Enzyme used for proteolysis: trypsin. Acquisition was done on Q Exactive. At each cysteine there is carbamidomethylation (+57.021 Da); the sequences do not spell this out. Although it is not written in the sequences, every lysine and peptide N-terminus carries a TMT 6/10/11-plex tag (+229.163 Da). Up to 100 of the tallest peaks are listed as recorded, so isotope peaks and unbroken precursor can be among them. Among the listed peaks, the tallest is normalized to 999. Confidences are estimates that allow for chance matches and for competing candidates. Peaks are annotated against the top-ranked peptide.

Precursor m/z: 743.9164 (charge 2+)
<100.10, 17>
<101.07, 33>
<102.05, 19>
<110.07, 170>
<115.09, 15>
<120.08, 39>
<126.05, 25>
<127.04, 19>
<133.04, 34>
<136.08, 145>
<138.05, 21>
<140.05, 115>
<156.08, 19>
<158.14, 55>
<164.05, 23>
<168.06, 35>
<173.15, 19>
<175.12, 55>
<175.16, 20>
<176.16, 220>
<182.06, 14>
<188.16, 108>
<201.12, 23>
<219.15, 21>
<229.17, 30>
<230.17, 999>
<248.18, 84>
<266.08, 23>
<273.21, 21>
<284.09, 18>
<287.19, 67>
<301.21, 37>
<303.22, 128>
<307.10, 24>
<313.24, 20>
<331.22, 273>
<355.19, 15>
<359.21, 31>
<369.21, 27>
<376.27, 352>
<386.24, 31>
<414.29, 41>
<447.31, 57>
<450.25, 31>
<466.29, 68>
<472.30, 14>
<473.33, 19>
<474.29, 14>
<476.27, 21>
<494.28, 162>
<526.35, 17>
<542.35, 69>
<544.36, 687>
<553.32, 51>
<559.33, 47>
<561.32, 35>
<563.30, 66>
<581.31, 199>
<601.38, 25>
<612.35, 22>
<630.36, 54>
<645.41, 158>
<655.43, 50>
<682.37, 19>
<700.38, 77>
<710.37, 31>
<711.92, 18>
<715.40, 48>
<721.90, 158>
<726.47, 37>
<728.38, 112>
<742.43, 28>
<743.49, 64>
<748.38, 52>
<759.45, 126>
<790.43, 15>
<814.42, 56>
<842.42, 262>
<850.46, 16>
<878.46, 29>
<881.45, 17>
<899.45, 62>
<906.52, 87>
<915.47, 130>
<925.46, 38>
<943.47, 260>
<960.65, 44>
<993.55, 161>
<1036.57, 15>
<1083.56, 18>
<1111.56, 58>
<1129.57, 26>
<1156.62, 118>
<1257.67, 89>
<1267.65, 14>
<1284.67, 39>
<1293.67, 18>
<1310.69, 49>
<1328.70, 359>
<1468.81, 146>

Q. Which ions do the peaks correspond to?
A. 376.27 [y1 +K]; 447.31 [y2 +A]; 544.36 [y3 +P]; 645.41 [y4 +T]; 759.45 [y5 +N]; 906.52 [y6 +F]; 993.55 [y7 +S]; 1156.62 [y8 +Y]; 331.22 [b1 +T]; 494.28 [b2 +Y]; 581.31 [b3 +S]; 728.38 [b4 +F]; 842.42 [b5 +N]; 943.47 [b6 +T]; 1111.56 [b8 +PA]; 526.35 [y3-H2O]; 476.27 [b2-H2O]; 563.30 [b3-H2O]; 710.37 [b4-H2O]; 925.46 [b6-H2O]; 303.22 [a1]; 466.29 [a2]; 553.32 [a3]; 700.38 [a4]; 814.42 [a5]; 915.47 [a6]; 120.08 [imm. F]; 136.08 [imm. Y]; 230.17 [whole tag]

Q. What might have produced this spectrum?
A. TYSFNTPAK, 99%

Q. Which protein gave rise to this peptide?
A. Uncharacterized protein (NEMVEDRAFT_v1g248333, A7T0D1), residues 2 to 10.

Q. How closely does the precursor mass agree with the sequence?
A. The error is -3.4 ppm relative to the theoretical m/z of 743.9189.

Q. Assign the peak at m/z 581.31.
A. m/z 581.31 is b3: the first 3 residues (TYS), charge 1+.